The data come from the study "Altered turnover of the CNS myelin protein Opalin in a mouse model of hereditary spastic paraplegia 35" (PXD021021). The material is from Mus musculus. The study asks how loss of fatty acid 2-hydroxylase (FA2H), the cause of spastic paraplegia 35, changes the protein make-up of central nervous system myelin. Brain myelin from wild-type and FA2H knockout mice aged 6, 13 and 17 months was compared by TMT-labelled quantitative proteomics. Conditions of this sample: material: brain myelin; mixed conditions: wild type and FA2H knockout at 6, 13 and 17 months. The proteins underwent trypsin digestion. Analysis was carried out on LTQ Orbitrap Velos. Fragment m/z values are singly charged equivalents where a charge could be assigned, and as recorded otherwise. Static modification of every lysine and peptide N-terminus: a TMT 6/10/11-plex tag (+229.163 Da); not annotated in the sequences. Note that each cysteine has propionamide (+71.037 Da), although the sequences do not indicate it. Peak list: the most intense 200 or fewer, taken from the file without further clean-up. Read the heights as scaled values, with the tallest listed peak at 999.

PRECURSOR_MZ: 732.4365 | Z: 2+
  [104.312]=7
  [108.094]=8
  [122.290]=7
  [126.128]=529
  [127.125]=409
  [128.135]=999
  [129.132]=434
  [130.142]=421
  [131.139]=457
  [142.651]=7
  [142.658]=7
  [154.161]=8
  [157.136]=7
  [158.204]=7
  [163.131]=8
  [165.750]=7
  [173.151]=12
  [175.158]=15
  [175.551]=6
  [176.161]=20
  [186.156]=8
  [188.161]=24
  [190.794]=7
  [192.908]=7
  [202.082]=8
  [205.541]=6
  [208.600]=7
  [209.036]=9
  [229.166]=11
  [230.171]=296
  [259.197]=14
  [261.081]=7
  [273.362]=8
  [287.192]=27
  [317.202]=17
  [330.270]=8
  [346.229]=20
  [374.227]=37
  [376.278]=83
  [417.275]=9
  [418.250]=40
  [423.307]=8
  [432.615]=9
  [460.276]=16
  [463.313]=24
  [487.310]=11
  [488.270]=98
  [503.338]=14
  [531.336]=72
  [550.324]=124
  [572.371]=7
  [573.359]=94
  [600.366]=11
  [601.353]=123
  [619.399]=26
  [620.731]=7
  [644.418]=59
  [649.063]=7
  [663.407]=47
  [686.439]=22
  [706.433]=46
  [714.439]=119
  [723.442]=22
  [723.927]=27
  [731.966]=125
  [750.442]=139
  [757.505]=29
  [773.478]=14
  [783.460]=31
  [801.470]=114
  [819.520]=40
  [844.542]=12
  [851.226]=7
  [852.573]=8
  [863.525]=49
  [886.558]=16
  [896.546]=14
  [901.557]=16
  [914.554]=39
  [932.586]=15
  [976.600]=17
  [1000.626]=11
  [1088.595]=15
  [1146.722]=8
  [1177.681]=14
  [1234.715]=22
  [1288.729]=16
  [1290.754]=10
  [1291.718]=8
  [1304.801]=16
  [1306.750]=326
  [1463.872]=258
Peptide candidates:
  GSNLLSICK - 99%
Mods: only the fixed ones | Molecular formula: C58[13C]8H116N14[15N]2O18S | Error: +0.1 ppm | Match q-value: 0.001 | Species: Mus musculus | Peptide ends: one end was not made by the enzyme | Order not shown by the fragments: none
Fragment ions: reporter = 126.128 | reporter = 127.125 | reporter = 128.135 | reporter = 129.132 | reporter = 130.142 | reporter = 131.139 | whole tag = 230.171 | a1 = 259.197 | b1 = 287.192 | a2 = 346.229 | b2 = 374.227 | y1 = 376.278 | a3 = 460.276 | b3 = 488.270 | y2 = 550.324 | a4 = 573.359 | b4 = 601.353 | y3 = 663.407 | a5 = 686.439 | b5 = 714.439 | p-18^2 = 723.442 | p-17^2 = 723.927 | y4 = 750.442 | a6 = 773.478 | b6-18 = 783.460 | b6 = 801.470 | y5 = 863.525 | a7 = 886.558 | b7-18 = 896.546 | b7 = 914.554 | y6 = 976.600 | b8 = 1088.595 | y8 = 1177.681 | p = 1463.872